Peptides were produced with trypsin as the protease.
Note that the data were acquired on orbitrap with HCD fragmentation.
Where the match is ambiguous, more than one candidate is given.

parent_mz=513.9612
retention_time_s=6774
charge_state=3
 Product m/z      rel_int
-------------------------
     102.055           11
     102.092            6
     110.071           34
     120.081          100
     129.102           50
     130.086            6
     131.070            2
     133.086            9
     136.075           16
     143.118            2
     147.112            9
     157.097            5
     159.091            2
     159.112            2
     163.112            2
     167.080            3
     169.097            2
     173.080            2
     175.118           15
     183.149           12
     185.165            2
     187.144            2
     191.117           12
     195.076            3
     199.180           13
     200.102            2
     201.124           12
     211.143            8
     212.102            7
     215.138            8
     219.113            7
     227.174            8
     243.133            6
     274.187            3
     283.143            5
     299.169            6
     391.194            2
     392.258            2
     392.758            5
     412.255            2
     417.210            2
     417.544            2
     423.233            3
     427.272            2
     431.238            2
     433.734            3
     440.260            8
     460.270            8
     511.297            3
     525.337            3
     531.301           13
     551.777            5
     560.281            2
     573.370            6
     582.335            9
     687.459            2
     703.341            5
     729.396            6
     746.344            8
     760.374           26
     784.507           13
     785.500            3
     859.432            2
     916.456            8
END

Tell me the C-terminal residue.
Arginine (R).

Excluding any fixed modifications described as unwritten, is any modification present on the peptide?
None to report.

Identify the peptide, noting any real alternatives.
1. LLVGAAVGVGGDAWVR - 0.99

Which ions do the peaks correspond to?
y7 at 760.374 | y1 at 175.118 | y4 at 531.301 | a2 at 199.180 | y9 at 916.456 | y3 at 460.270 | b2 at 227.174 | y6 at 703.341 | b6 at 525.337 | y2 at 274.187 | Imm-W at 159.091 | y8 at 859.432

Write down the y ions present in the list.
y1, y2, y3, y4, y6, y7, y8 and y9.